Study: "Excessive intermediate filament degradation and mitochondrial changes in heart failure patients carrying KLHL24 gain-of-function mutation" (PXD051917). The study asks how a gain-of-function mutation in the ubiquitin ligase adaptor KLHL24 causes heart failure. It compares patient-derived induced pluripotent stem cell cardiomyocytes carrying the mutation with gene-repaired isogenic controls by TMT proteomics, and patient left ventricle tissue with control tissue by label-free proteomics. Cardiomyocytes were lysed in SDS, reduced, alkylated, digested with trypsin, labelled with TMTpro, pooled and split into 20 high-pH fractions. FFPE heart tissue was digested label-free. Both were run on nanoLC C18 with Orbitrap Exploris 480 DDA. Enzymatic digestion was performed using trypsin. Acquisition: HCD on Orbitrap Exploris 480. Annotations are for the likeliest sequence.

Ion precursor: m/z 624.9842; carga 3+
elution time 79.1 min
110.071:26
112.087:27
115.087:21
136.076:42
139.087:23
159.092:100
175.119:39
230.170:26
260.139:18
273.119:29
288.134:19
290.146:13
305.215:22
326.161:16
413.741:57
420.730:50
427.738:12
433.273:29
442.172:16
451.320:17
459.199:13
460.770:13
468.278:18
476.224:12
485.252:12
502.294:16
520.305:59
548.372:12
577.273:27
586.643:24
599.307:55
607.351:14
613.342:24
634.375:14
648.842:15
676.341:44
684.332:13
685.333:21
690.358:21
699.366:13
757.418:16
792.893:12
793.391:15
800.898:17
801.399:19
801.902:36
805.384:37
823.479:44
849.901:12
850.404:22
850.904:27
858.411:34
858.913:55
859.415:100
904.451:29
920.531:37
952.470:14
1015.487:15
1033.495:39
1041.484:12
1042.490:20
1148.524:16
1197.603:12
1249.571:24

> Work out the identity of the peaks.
{"y2": 290.146, "y3": 476.224, "y4": 577.273, "y5": 676.341, "y6": 805.384, "y7": 904.451, "y8": 1033.495, "y9": 1148.524, "y10": 1249.571, "b1": 468.278, "b4(2+)": 420.730, "b5(2+)": 485.252, "b7": 1197.603, "b7(2+)": 599.307, "b8(2+)": 648.842, "b9(2+)": 699.366, "y2-NH3": 273.119, "y3-NH3": 459.199, "y8-H2O": 1015.487, "b2-NH3": 607.351, "b5-NH3": 952.470, "b9-H2O(2+)": 690.358, "imm R-NH3": 112.087, "imm Y": 136.076, "imm W": 159.092, "cleaved tag": 305.215}

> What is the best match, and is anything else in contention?
[TMTpro]-YRTDEVEVTWRD
Chance of being right: 0.99

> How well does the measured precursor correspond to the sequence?
The calculated m/z is 624.9852, so the error is -1.6 ppm.

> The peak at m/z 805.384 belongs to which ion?
What appears at m/z 805.384 is y6, namely the last 6 residues (EVTWRD), charge 1+.

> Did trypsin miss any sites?
2 left uncut: after R2 and R11.

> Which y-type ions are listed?
y2, y3, y4, y5, y6, y7, y8, y9 and y10.